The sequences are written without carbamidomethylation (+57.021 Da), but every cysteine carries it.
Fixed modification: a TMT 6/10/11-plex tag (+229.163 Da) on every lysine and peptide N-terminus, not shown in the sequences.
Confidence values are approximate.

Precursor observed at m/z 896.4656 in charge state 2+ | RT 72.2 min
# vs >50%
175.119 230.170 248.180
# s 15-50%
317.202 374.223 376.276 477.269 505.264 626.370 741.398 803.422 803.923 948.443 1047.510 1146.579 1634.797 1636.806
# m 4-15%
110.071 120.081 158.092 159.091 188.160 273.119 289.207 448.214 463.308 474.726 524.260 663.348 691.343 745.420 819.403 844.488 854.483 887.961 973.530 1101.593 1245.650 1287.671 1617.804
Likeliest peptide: SGMWQEVVVVSADR, probability 99%
Chemical formula: C75[13C]4H127N20[15N]O24S | Calculated monoisotopic mass: 1790.9188 Da | Bonds covered: 11 of 13 | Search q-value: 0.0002 | Taxon: Oreochromis niloticus | Measured neutral mass: 1790.917 Da
Fragment ions: 230.170 (tag ion); 175.119 (y1); 505.264 (b3); 948.443 (b6); 317.202 (b1); 1047.510 (b7); 477.269 (a3); 374.223 (b2); 1146.579 (b8); 1287.671 (y11); 691.343 (b4); 1101.593 (y10); 273.119 (y2-NH3); 819.403 (b5); 844.488 (y8); 289.207 (a1); 448.214 (y4); 1245.650 (b9); 887.961 (prec-NH3^2); 663.348 (a4); 158.092 (y1-NH3); 159.091 (immonium W); 973.530 (y9); 745.420 (y7); 1617.804 (b13)

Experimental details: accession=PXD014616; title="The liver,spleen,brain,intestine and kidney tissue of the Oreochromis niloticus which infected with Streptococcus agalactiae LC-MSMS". Material from Oreochromis niloticus niloticus was analysed. Experimental condition: fraction: 10. The sample was digested using trypsin. MS instrument: Q Exactive | fragmentation: HCD.